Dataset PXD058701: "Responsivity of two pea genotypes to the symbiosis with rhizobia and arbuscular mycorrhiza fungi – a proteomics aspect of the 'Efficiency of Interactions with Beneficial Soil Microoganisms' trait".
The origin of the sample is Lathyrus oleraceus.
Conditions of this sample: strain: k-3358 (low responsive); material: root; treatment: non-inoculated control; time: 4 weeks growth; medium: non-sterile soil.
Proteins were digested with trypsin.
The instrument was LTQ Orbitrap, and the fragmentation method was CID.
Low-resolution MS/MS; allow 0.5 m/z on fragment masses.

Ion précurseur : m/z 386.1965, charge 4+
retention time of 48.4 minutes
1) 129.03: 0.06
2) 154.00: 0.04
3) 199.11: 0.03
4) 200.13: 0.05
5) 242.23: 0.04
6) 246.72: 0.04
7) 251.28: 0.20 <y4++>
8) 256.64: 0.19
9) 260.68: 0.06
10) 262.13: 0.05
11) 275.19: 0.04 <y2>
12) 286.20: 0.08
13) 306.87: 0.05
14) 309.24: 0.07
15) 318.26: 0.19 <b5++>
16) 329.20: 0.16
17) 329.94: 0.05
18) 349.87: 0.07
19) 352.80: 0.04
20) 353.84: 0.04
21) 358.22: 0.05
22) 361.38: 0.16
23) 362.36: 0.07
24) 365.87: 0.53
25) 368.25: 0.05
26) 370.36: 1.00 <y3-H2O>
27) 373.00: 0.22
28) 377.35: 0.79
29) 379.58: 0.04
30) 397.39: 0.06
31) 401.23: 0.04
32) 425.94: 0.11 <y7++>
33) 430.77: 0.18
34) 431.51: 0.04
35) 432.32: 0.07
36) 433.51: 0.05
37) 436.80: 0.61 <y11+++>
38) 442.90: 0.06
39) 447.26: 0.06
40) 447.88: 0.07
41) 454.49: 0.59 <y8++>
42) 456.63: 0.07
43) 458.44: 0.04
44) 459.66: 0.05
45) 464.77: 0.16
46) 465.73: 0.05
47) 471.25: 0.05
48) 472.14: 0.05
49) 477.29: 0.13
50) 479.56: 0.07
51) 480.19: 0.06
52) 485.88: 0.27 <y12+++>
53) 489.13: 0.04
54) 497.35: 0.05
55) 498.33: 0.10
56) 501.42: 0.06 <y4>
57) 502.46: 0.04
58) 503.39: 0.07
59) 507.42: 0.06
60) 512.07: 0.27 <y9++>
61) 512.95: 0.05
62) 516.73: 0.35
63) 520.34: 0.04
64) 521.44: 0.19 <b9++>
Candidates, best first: {"SM(+15.99)REDGGYEIIKK": "99%"}
Modified residues: oxidation on M2
Molecular formula: C65H108N18O23S
Calculated mass: 1540.7555 Da
Backbone bonds with an ion: 7 of 12
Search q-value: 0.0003
Order not shown by the fragments: R3-E4, G7-E9